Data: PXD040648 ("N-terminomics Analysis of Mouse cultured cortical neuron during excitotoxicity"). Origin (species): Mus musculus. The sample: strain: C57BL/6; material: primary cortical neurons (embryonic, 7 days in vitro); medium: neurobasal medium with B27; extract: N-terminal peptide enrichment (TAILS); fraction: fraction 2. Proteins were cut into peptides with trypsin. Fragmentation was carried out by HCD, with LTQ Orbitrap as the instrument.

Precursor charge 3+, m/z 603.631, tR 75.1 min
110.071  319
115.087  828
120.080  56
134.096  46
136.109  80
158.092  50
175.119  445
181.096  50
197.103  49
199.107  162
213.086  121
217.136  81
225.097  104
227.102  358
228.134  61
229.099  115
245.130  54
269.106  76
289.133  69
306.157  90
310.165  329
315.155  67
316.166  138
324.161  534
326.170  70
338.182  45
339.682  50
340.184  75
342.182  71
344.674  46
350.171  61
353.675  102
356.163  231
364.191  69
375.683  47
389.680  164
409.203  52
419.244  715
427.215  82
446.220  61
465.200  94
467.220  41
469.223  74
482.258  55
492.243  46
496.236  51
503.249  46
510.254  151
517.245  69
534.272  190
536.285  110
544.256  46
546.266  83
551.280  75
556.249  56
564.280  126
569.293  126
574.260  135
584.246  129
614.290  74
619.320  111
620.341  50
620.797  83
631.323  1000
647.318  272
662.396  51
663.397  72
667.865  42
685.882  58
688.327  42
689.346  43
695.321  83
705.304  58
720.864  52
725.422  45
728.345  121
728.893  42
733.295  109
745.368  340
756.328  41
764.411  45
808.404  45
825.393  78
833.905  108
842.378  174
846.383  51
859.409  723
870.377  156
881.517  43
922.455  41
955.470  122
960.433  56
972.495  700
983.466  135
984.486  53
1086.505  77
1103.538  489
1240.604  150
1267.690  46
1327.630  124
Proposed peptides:
1) (+28.03)-NPEISHMLNNPDIMR (90%)
PTMs: dimethylation on the N-terminus; Chemical formula: C76H125N23O24S2; Monoisotopic mass: 1807.8709 Da; Matched intensity: 66%; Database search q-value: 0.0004; Protein: Ubiquilin-1 (Ubqln1, Q8R317); Location: 213-227; Taxon: Mus musculus
Fragment annotation:
y1 +R: 175.119
y2 +M: 306.157
y3 +I: 419.244
y4 +D: 534.272
y5 +P: 631.323
y5^2: 316.166
y6 +N: 745.368
y7 +N: 859.409
y8 +L: 972.495
y9 +M: 1103.538
y10 +H: 1240.604
y10^2: 620.797
y11 +S: 1327.630
y12^2 +I: 720.864
y14^2 +PE: 833.905
b4: 482.258
b5 +S: 569.293
b6^2 +H: 353.675
y1-17: 158.092
y2-17: 289.133
y4-17: 517.245
y5-17: 614.290
y6-17: 728.345
y7-17: 842.378
y8-17: 955.470
y9-17: 1086.505
y14-17^2: 825.393
b5-18: 551.280
b6-18^2: 344.674
a1: 115.087
int(SH-28): 197.103
int(PE-28): 199.107
int(PD): 213.086
int(ML-28): 217.136
int(SH): 225.097
int(PE): 227.102
int(LN): 228.134
int(ML): 245.130
int(HM): 269.106
int(PDI): 326.170
int(ISH): 338.182
int(PEI): 340.184
int(ISHM): 469.223
int(HMLN): 496.236
int(PEISH): 564.280
int(PEISHM): 695.321
immonium H: 110.071